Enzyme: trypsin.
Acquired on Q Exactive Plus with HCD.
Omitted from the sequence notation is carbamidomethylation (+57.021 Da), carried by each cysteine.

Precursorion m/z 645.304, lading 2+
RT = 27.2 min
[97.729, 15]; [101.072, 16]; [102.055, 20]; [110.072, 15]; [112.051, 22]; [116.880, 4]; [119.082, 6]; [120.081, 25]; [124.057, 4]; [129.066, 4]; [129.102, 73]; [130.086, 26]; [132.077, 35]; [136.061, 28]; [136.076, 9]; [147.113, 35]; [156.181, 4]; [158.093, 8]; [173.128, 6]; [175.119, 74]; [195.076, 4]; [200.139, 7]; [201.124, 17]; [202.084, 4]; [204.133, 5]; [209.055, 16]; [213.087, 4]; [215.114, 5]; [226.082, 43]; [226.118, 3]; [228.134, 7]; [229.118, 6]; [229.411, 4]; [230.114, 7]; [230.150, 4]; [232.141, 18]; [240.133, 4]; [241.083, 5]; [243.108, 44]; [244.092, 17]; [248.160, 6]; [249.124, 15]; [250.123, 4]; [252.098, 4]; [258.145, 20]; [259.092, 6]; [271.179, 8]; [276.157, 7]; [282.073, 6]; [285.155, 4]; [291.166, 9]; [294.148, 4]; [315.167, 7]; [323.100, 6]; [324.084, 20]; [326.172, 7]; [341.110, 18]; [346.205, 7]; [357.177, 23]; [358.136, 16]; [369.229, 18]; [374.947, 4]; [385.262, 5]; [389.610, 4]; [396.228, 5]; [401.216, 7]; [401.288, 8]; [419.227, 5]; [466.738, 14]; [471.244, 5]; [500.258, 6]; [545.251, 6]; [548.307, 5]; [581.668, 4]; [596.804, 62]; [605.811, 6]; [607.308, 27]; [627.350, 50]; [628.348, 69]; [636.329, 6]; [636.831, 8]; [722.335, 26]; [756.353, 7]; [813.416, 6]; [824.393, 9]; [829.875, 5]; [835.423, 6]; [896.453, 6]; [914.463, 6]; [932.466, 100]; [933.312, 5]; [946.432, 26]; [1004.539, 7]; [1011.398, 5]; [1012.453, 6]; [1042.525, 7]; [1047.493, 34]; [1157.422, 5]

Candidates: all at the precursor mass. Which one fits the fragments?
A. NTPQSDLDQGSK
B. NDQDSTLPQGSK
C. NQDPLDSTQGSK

C
b and y ion matches: 4 for A, 6 for B and 11 for C.

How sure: almost certain, 99%
Labelled peaks: 147.113 = y1; 291.166 = y3; 419.227 = y4; 607.308 = y6; 722.335 = y7; 835.423 = y8; 932.466 = y9; 466.738 = y9(2+); 1047.493 = y10; 243.108 = b2; 358.136 = b3; 129.102 = y1-18; 130.086 = y1-17; 401.216 = y4-18; 914.463 = y9-18; 226.082 = b2-17; 341.110 = b3-17; 215.114 = a2; 326.172 = int. DPL; 101.072 = immonium Q